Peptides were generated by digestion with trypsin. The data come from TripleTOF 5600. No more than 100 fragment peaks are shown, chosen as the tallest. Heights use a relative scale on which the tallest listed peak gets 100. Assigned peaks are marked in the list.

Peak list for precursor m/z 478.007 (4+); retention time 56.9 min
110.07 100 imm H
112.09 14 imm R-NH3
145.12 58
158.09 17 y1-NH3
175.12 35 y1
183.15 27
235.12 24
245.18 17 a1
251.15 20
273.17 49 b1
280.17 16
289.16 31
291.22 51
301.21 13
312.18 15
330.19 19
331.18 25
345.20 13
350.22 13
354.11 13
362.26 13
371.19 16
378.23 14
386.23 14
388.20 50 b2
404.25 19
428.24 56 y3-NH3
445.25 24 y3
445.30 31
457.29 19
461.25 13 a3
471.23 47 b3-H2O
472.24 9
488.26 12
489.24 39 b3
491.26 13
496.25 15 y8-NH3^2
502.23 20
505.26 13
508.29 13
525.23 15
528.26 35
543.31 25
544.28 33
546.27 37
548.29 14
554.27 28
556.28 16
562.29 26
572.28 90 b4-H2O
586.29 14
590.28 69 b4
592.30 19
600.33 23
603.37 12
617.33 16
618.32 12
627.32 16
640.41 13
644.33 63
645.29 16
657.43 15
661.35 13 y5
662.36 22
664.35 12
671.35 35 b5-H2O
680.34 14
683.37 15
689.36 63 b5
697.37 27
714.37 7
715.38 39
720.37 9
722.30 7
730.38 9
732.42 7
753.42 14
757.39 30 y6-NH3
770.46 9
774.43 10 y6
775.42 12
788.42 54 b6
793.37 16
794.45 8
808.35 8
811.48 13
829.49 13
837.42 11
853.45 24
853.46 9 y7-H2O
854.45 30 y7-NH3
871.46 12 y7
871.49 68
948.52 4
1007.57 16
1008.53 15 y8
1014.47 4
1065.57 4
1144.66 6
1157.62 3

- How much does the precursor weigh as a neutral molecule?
  1907.999 Da [(m/z − 1.00728) × 4].

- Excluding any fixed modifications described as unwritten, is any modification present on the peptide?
  Yes. To be listed: an iTRAQ 4-plex tag on the N-terminus.

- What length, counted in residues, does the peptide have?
  Its length is 15 residues.

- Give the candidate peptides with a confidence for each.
  [+144.1021]-QDTTVVIHPLTDNRR 0.99

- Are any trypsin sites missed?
  The missed-cleavage count is 1, with no cut after R14.

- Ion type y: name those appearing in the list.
  y1, y3, y5, y6, y7 and y8.

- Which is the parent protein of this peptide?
  CbbQ (cbbQ, Q9APC6), residues 113 to 127; it is shared, with other genes numbering 2.

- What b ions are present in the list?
  b1, b2, b3, b4, b5 and b6.